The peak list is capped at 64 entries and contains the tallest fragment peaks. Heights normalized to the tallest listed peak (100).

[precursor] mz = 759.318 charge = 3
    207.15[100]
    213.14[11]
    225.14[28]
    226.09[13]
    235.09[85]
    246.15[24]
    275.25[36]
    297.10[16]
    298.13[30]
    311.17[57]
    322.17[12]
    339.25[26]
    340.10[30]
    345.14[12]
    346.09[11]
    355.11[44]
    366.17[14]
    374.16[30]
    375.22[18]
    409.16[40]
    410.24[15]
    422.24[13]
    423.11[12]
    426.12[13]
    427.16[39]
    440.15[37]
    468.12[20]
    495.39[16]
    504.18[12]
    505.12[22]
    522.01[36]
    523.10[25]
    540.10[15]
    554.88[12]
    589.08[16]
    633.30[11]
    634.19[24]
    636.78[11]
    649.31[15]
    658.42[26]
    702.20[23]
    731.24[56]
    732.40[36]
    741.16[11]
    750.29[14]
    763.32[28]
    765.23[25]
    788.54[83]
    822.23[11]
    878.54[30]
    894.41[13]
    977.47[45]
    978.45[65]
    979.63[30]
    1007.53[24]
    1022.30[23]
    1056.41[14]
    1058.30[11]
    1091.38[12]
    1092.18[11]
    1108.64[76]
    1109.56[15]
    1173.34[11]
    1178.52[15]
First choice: KMDENM[+15.9949]EFLEM[+15.9949]DPEMAQR, probability 0.35; or KM[+15.9949]DENM[+15.9949]EFLEMDPEMAQR, probability 0.35; or KM[+15.9949]DENMEFLEM[+15.9949]DPEMAQR, probability 0.20
From protein: Vegetative protein 296 (sufC, P80866)
Residues: 125-142
Species: Bacillus subtilis
Neutral mass: 2274.932 Da
Assigned peaks (top candidate):
  366.17 y6++
  374.16 y3
  504.18 b4
  505.12 y4
  633.30 b10-H2O++
  634.19 y5
  731.24 y6
  765.23 b6
  822.23 b13++
  894.41 b7
  978.45 b16-H2O++

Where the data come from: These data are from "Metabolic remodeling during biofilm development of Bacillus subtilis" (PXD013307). This sample is of Bacillus subtilis subsp. subtilis NCIB 3610 = ATCC 6051 = DSM 10 origin. Sample conditions: strain: NCIB 3610; material: pellicle biofilm cells; time: 32 h. Proteins were proteolysed with trypsin. Which fragmentation method? HCD. MS2 resolution: low (0.5 m/z tolerance).